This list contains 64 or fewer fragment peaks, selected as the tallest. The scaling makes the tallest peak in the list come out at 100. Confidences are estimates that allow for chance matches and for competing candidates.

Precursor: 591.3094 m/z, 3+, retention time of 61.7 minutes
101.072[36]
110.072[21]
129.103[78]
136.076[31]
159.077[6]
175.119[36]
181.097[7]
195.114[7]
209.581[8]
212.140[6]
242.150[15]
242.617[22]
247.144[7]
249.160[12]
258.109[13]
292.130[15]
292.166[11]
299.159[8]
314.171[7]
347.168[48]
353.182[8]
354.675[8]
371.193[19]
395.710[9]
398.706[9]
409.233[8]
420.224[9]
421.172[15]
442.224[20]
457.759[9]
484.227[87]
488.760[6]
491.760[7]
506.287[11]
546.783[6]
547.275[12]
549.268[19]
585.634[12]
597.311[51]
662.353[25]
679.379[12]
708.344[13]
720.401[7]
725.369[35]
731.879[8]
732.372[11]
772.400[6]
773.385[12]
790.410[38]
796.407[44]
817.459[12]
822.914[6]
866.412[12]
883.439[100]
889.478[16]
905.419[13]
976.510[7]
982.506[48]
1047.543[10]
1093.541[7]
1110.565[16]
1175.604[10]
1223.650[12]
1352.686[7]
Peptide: KYQELQVSAQLHGDR [99%]
Monoisotopic mass: 1770.9013 Da
Error: +2.9 ppm
Intensity explained: 82%
Backbone bonds with an ion: 12 of 14
Organism: Homo sapiens
Ion assignments: {"175.119": "y1", "347.168": "y3", "484.227": "y4", "242.617": "y4++", "597.311": "y5", "299.159": "y5++", "725.369": "y6", "796.407": "y7", "398.706": "y7++", "883.439": "y8", "442.224": "y8++", "982.506": "y9", "491.760": "y9++", "1110.565": "y10", "1223.650": "y11", "1352.686": "y12", "292.166": "b2", "420.224": "b3", "549.268": "b4", "662.353": "b5", "790.410": "b6", "395.710": "b6++", "889.478": "b7", "976.510": "b8", "488.760": "b8++", "1047.543": "b9", "1175.604": "b10", "708.344": "y6-NH3", "354.675": "y6-NH3++", "866.412": "y8-NH3", "1093.541": "y10-NH3", "546.783": "y10-H2O++", "547.275": "y10-NH3++", "731.879": "y13-H2O++", "732.372": "y13-NH3++", "772.400": "b6-H2O", "773.385": "b6-NH3", "585.634": "precursor-NH3+++", "159.077": "int(SA)", "242.150": "int(LQ)", "258.109": "int(QE)", "292.130": "int(YQ)", "353.182": "int(QEL-H2O)", "371.193": "int(QEL)", "421.172": "int(YQE)", "101.072": "immonium Q", "110.072": "immonium H", "136.076": "immonium Y"}

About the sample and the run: The specimen is from Homo sapiens. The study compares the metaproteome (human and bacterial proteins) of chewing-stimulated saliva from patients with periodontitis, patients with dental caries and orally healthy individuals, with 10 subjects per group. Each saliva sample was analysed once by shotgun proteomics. Sample details: material: stimulated saliva; extract: LysC and trypsin digest; method: nano-LC C18 reversed phase, Q Exactive HF, top12 DDA HCD. Peptides were fragmented with HCD.